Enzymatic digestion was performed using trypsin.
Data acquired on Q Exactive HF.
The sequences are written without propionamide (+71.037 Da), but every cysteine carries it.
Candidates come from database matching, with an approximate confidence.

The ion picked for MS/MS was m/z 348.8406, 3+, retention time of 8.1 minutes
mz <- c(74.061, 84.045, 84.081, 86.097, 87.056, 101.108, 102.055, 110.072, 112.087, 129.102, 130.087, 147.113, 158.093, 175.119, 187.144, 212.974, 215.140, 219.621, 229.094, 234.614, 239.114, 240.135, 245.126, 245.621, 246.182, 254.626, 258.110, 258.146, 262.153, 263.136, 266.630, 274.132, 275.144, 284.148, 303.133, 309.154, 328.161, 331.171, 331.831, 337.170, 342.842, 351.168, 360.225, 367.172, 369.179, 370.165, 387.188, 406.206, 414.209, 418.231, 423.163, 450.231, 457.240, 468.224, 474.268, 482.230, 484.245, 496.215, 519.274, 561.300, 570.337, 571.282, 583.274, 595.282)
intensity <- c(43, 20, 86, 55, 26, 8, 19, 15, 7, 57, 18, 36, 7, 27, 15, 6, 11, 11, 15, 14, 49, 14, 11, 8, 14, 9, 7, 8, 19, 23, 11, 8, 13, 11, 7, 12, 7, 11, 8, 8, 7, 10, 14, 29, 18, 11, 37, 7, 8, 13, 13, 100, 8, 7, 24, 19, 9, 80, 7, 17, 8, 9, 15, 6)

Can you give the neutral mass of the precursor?
1043.500 Da, from (m/z − 1.00728) × 3.

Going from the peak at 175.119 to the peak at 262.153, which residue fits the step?
The two peaks differ by 87.034; this matches serine (S), residue mass 87.032.

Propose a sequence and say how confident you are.
THQEVTSSR
Certainty: 99%
Could also be: -

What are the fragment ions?
m/z 74.061: a1
m/z 84.045: imm(E-18)
m/z 102.055: imm(E)
m/z 110.072: imm(H)
m/z 112.087: imm(R-17)
m/z 158.093: y1-17
m/z 175.119: y1
m/z 239.114: b2
m/z 245.126: y2-17
m/z 262.153: y2
m/z 331.171: y3-18
m/z 367.172: b3
m/z 450.231: y4
m/z 468.224: a4
m/z 496.215: b4
m/z 595.282: b5
Likely co-fragmented peptide: KEEPSNNVK (3+, m/z 348.85): y1 147.113, y2 246.182, b2 258.146, y3 360.225, b3 387.188, y4 474.268, y5 561.300